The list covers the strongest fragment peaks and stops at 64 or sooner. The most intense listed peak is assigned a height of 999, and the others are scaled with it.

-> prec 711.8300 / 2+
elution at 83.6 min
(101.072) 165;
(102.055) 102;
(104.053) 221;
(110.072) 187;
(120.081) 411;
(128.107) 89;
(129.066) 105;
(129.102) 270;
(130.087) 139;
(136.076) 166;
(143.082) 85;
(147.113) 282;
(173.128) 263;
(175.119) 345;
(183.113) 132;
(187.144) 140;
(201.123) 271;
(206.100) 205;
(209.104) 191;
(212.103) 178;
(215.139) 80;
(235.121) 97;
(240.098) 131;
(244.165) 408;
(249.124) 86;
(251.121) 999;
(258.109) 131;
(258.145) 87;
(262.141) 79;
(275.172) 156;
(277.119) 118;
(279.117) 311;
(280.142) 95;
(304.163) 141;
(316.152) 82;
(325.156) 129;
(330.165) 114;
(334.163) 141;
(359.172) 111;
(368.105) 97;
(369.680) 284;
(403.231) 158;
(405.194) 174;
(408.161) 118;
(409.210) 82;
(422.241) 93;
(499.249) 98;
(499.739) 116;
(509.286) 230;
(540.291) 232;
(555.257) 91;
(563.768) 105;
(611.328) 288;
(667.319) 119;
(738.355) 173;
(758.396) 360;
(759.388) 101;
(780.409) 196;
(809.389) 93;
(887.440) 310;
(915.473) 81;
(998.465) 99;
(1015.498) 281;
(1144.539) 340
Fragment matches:
Q immonium 101.072
E immonium 102.055
M immonium 104.053
H immonium 110.072
F immonium 120.081
y1 175.119
int AH 209.104
int EQ-18 240.098
int FE-28 249.124
a2 251.121
int EQ 258.109
int FE 277.119
b2 279.117
y2 304.163
y3 403.231
b3 408.161
y8-18(2+) 499.249
y8-17(2+) 499.739
y4 540.291
y9-18(2+) 563.768
y5 611.328
y6 758.396
y7 887.440
y8-17 998.465
y8 1015.498
y9 1144.539
Peptide call: MFEQEFAHVER, 99%
Mods: none; Mass error: +4.0 ppm; Bonds covered: 9 of 10; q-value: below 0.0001; Source protein: L-type lectin-like domain-containing protein (ile-2, Q22170); Position in protein: 267-277; Stretches of unproven order: M1-F2

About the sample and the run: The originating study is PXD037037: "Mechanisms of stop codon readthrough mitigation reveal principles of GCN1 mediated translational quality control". Organisms in this study: Caenorhabditis elegans and Homo sapiens. Protein digestion was performed with trypsin. The spectra come from Q Exactive HF, and fragmentation was by HCD.